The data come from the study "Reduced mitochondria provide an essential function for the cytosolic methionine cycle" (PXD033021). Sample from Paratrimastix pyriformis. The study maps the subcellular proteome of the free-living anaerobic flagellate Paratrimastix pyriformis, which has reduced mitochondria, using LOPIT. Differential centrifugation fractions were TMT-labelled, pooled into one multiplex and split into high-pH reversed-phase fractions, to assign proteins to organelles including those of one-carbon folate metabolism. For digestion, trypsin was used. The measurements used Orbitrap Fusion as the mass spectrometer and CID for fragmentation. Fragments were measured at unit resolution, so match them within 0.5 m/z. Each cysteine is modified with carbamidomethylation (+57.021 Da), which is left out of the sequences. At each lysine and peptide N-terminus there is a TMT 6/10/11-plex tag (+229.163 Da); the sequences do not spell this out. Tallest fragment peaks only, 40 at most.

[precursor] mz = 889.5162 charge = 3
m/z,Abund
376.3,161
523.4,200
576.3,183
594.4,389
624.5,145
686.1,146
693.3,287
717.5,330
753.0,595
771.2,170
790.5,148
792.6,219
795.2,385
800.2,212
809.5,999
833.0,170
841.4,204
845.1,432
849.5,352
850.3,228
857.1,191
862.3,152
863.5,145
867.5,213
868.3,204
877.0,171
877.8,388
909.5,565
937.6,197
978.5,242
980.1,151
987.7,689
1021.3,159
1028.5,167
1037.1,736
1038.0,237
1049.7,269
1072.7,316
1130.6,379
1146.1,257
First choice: ILGVHTIGGVAGEAIAEGVVAM[Oxidation]K - confident, 99%
Modifications: oxidation on M22
Precursor mass error: +0.9 ppm
Bond coverage: 13 of 22
Precursor neutral mass: 2665.527 Da
Order not shown by the fragments: I1-V4, H5-G9, V10-A11, G12-E13
Identified fragments: 809.5 b(15)++ | 1037.1 b(20)++ | 987.7 b(19)++ | 753.0 b(14)++ | 909.5 b(17)++ or y(17)++ | 845.1 b(16)++ | 594.4 y(3) | 795.2 y(14)++ | 849.5 y(6) | 717.5 b(13)++ | 1072.7 b(21)++ | 693.3 y(4) | 1049.7 y(8) | 1146.1 b(22)++ | 978.5 y(7) | 792.6 y(5) | 523.4 y(2) | 576.3 y(3)-H2O | 376.3 y(1) | 686.1 y(19)+++ | 624.5 b(11)++